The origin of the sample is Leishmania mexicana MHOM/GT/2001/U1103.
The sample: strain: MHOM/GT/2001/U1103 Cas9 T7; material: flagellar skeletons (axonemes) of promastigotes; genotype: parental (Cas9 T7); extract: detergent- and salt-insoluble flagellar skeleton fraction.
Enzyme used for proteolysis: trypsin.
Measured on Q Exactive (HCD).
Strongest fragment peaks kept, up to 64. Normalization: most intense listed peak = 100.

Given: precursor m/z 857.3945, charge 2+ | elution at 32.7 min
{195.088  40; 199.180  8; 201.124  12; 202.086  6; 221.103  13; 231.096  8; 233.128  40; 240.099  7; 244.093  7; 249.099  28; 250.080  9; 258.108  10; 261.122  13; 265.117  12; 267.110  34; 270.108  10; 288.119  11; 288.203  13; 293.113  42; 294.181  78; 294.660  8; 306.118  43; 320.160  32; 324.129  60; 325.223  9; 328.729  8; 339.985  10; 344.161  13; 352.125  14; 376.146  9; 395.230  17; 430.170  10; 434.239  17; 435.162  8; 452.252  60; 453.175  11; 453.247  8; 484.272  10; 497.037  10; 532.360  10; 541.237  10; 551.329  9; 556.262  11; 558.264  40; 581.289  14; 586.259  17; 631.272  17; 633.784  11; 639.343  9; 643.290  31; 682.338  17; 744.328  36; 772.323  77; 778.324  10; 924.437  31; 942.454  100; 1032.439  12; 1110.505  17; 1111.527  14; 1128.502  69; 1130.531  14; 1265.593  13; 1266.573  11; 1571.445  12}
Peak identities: y8+ at 942.454, y2+ at 294.181, b7+ at 772.323, y10+ at 1128.502, int. EHG at 324.129, y4+ at 452.252, int. EHG-H2O at 306.118, int. YE at 293.113, int. HG at 195.088, int. PY-CO at 233.128, a5+ at 558.264, a7+ at 744.328, int. EH at 267.110, b3+ at 320.160, y8-H2O+ at 924.437, b6+ at 643.290, int. EH-H2O at 249.099, y6+ at 682.338, y4-H2O+ at 434.239, y3+ at 395.230, y10-H2O+ at 1110.505, b5+ at 586.259, y5+ at 581.289, int. PY at 261.122, y11+ at 1265.593, b9+ at 1032.439, int. YT at 265.117, int. EHGE at 453.175, int. TEG at 288.119, int. TEG-H2O at 270.108, int. YEH at 430.170, int. TE at 231.096
Proposed sequence: GVYEHGEPYTEGTFK
Certainty: high
Mods: none | Calculated mass: 1712.7682 Da | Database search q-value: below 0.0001 | Protein match: Uncharacterized protein (LMXM_20_1110, E9AUQ0) | Neutral mass: 1712.774 Da | Stretches of unproven order: G1-Y3, P8-Y9, F14-K15